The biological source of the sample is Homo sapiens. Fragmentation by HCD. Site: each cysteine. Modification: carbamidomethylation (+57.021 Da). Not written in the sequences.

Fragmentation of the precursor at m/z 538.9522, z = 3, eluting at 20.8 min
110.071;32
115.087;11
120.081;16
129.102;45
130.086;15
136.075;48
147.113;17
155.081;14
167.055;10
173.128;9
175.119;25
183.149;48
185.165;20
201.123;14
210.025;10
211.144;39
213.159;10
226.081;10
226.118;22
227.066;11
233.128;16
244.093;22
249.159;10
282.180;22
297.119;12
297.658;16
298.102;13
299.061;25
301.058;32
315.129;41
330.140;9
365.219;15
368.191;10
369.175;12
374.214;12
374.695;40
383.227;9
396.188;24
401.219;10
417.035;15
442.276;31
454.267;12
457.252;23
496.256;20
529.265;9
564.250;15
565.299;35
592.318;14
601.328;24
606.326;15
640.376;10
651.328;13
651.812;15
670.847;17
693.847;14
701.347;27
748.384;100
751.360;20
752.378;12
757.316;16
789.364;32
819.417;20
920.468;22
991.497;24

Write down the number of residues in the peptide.
Residue count: 16.

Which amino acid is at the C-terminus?
Arginine [R].

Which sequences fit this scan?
{"QDAVPLATAPGHGPQR": "99%"}

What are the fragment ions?
110.071 [imm(H)] | 175.119 [y1] | 226.081 [b2-H2O] | 226.118 [int APG] | 227.066 [b2-NH3] | 244.093 [b2] | 282.180 [int PLA] | 297.119 [b3-H2O] | 297.658 [y5^2] | 298.102 [b3-NH3] | 315.129 [b3] | 374.695 [y7^2] | 383.227 [int PLAT] | 396.188 [b4-H2O] | 454.267 [int PLATA] | 457.252 [y4] | 496.256 [y10^2] | 592.318 [y12-H2O^2] | 601.328 [y12^2] | 606.326 [b6-H2O] | 651.328 [y6] | 748.384 [y7] | 819.417 [y8] | 920.468 [y9] | 991.497 [y10]

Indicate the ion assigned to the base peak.
The peak at m/z 748.384 is assigned to y7, which represents the last 7 residues (PGHGPQR), charge 1+.